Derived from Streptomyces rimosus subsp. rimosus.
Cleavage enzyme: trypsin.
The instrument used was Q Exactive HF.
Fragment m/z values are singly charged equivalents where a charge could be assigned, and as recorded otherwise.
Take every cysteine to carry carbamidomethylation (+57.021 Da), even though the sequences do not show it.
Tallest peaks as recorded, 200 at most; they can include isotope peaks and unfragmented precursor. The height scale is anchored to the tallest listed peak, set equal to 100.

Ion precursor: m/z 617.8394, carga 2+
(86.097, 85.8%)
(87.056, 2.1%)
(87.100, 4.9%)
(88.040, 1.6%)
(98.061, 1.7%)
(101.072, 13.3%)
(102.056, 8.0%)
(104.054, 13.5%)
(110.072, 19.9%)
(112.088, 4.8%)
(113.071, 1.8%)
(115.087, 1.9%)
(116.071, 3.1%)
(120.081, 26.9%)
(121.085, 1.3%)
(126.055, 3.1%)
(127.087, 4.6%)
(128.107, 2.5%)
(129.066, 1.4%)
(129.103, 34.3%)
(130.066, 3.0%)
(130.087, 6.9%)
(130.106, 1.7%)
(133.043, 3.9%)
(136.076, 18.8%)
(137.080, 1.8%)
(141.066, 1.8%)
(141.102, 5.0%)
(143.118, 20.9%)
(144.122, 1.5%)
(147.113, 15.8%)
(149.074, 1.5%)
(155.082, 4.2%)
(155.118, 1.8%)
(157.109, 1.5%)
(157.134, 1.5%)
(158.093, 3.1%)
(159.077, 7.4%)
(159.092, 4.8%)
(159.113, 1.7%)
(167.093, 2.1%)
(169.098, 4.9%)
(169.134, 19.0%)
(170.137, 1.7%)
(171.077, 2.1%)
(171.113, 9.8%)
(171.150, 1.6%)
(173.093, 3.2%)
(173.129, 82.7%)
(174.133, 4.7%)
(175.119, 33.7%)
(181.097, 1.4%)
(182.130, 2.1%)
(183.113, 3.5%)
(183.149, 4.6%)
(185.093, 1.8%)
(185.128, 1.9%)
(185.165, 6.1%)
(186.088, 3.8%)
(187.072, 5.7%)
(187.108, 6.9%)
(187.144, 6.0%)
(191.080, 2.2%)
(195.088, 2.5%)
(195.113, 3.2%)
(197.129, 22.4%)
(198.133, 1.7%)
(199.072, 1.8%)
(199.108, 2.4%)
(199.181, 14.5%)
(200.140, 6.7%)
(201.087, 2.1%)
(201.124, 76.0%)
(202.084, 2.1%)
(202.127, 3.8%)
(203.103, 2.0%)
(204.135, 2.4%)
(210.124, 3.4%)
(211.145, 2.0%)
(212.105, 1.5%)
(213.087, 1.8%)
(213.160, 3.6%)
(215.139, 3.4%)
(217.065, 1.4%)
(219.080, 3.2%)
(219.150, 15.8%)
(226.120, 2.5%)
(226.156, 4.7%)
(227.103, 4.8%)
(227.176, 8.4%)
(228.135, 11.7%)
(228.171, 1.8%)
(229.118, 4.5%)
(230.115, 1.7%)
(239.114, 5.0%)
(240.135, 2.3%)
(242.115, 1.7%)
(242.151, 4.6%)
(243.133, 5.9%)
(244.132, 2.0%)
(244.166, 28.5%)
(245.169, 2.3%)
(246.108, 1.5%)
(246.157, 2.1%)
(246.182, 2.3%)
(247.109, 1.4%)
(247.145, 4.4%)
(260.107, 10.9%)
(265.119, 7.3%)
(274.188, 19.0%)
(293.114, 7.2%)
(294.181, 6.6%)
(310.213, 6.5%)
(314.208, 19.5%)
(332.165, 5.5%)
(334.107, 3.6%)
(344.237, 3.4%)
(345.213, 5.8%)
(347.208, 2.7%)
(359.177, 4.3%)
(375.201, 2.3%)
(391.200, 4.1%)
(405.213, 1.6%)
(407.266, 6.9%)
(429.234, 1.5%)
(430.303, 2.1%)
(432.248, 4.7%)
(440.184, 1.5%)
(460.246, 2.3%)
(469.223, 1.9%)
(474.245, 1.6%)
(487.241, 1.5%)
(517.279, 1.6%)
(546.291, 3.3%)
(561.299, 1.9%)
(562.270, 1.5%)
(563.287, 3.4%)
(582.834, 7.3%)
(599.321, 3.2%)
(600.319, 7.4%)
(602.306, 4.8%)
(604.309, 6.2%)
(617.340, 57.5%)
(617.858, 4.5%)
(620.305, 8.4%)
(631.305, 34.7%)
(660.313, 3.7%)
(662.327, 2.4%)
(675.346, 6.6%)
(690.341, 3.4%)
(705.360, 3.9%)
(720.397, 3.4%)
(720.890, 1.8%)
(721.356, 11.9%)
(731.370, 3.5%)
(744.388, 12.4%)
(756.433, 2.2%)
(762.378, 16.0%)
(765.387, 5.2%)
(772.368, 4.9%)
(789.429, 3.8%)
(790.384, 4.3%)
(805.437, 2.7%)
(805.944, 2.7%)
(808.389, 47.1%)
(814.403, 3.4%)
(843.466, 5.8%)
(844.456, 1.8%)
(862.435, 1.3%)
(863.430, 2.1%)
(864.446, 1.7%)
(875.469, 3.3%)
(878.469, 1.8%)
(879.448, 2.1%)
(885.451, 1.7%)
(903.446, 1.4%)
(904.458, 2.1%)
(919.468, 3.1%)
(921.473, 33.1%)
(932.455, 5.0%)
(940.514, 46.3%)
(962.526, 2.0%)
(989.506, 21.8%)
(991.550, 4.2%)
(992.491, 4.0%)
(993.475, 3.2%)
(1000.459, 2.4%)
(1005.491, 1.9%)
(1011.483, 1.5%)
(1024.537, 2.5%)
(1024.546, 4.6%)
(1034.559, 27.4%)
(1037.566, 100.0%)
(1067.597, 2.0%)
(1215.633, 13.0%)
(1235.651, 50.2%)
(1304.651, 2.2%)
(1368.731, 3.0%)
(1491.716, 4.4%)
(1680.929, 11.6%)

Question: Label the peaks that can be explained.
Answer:
mz,ion
147.113,y1 +K
244.166,y2 +P
345.213,y3 +T
432.248,y4 +S
563.287,y5 +M
620.305,y6 +G
721.356,y7 +T
808.389,y8 +S
921.473,y9 +L
1034.559,y10 +I
201.124,b2 +TV
314.208,b3 +I
129.103,y1-H2O
130.087,y1-NH3
226.156,y2-H2O
790.384,y8-H2O
183.113,b2-H2O
173.129,a2
246.108,STG internal
86.097,imm L/I
104.054,imm M
87.100,imm L/I isotope
130.106,y1-H2O isotope
174.133,a2 isotope
202.127,b2 isotope
245.169,y2 isotope

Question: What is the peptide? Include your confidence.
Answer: TVILSTGMSTPK
Reliability: 99%
Alternative assignments: none

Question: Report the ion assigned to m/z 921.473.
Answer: The annotation at m/z 921.473 is y9, which stands for the last 9 residues (LSTGMSTPK), charge 1+.

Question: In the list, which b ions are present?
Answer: b2 and b3.

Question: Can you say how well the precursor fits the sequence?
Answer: The m/z should be 617.8392 in theory, so the error is +0.3 ppm.